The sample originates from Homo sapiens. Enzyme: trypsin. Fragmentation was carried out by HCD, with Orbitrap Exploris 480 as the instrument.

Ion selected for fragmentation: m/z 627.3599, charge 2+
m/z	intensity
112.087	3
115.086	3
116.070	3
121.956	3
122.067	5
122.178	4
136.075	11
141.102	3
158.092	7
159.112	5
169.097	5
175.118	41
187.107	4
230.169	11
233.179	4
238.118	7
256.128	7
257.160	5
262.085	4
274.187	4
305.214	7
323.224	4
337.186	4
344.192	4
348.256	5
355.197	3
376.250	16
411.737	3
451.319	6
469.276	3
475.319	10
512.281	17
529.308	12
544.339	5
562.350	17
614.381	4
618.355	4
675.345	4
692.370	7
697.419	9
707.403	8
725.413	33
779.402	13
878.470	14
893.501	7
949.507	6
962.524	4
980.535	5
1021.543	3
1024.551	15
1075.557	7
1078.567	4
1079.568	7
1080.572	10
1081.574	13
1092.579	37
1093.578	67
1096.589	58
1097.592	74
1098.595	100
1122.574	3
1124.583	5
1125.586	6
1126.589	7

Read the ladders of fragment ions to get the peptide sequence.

Charge 2+ and m/z 627.3599 put the neutral mass of the precursor at 1252.705 Da.

y ladder (C-terminus first), start = water + proton (19.018):
y1 175.118: +156.100 = R
y2 274.187: +99.069 = V
y? 529.308: +255.121 = an unread stretch
y? 692.370: +163.062 = Y
y? 779.402: +87.032 = S
y? 878.470: +99.068 = V
From the last y ion to the intact peptide (MH+): 375.24 = A with the terminal +304.21

The b-ion series, read from the N-terminus, with a start of 1.007 (one proton):
b1 376.250: +375.243 = A with the terminal +304.21
b2 475.319: +99.069 = V
b3 562.350: +87.031 = S
b4 725.413: +163.063 = Y
b6 893.501: +168.088 = tentatively A + P, order unknown
b7 980.535: +87.034 = S
How far from the last b ion to MH+ minus water? 255.17 = tentatively R + V, order unknown

Result: [+304.2071]-AVSY{168.088}SVR, incomplete where a mass is shown.

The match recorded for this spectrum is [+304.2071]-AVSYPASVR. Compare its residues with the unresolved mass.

PA weighs 168.090, for the gap of 168.088.
Total: 1252.710 Da calculated, 1252.705 Da from the precursor.

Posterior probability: 99%
Identified fragments: 175.118 (y1); 274.187 (y2); 529.308 (y5); 692.370 (y6); 779.402 (y7); 878.470 (y8); 376.250 (b1); 475.319 (b2); 562.350 (b3); 725.413 (b4); 893.501 (b6); 980.535 (b7); 158.092 (y1-NH3); 257.160 (y2-NH3); 344.192 (y3-NH3); 512.281 (y5-NH3); 675.345 (y6-NH3); 544.339 (b3-H2O); 707.403 (b4-H2O); 962.524 (b7-H2O); 348.256 (a1); 697.419 (a4); 618.355 (precursor-H2O++); 238.118 (PAS-H2O internal); 256.128 (PAS internal); 355.197 (PASV internal); 112.087 (Imm-R-NH3); 136.075 (Imm-Y); 305.214 (intact tag)